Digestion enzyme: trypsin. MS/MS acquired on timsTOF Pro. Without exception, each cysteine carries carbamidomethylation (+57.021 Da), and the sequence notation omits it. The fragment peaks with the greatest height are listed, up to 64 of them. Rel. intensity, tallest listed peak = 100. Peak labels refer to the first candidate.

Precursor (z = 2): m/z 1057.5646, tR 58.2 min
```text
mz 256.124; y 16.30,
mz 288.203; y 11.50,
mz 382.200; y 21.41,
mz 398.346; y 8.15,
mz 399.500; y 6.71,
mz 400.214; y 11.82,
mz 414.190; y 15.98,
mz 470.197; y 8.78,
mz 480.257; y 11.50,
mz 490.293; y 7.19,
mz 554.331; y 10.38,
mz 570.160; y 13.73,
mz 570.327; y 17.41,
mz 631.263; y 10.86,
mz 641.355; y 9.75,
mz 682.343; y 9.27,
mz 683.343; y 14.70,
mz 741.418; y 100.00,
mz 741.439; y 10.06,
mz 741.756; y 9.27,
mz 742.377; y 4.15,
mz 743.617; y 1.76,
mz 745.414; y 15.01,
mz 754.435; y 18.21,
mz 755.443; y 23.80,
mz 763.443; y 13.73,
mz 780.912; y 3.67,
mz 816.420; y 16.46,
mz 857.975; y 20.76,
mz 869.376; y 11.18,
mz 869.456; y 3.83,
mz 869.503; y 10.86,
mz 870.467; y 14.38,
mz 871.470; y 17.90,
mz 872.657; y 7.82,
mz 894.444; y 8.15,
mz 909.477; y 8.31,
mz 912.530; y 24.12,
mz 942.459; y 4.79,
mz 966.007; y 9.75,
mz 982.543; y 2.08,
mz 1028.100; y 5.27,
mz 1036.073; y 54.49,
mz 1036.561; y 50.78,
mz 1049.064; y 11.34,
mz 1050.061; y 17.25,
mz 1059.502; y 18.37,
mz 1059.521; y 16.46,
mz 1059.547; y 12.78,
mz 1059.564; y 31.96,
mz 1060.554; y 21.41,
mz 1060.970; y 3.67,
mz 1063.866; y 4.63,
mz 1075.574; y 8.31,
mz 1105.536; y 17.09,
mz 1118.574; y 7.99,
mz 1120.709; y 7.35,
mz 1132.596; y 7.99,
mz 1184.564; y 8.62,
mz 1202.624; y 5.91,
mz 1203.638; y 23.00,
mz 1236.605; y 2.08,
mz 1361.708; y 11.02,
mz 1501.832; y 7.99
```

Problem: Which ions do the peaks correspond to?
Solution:
- y2, 288.203
- b4-H2O, 382.200
- b4, 400.214
- b6, 570.327
- b7, 641.355
- y7, 741.418
- b8, 754.435
- y16^2+, 857.975
- b9, 869.456
- y8, 912.530
- b10, 982.543
- precursor-NH3^2+, 1049.064
- y9, 1075.574
- y10, 1132.596
- b12, 1202.624

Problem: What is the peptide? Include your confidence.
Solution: IASQVAALDLGYK(carb)PGVEAIR (0.85) / other (0.15)

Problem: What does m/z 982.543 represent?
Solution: What appears at m/z 982.543 is b10, namely the first 10 residues (IASQVAALDL), charge 1+.

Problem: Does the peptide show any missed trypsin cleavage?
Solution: No, none.